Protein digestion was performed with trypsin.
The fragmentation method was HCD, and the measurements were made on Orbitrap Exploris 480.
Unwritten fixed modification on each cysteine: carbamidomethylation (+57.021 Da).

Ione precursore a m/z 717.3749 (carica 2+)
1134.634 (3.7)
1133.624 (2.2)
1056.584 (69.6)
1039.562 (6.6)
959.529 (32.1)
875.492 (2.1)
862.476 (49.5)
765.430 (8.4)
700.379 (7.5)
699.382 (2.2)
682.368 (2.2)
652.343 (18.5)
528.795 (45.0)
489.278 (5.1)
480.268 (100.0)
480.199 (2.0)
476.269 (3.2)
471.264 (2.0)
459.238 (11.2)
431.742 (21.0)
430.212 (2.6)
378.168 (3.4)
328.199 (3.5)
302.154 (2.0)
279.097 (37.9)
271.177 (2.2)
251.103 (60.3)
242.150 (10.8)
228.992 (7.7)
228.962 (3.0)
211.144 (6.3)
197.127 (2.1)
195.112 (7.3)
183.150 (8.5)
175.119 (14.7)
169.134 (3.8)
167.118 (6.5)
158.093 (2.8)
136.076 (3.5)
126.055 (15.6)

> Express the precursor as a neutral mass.
The calculation (m/z − 1.00728) × 2 returns 1432.735 Da.

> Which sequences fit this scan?
1. DYVPPPIYSGGLR 0.99

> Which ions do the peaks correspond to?
Imm-Y	136.076
y_1-17	158.093
int PP-28	167.118
int VP-28	169.134
y_1	175.119
int PI-28	183.150
int PP	195.112
int VP	197.127
int PI	211.144
a_2	251.103
y_2-17	271.177
b_2	279.097
y_3-17	328.199
b_3	378.168
y_8^2+	431.742
y_5-18	471.264
y_9^2+	480.268
y_5	489.278
y_10^2+	528.795
y_6	652.343
y_7	765.430
y_8	862.476
y_9	959.529
y_10-17	1039.562
y_10	1056.584

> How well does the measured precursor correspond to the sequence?
Expected m/z 717.3748; deviation +0.1 ppm.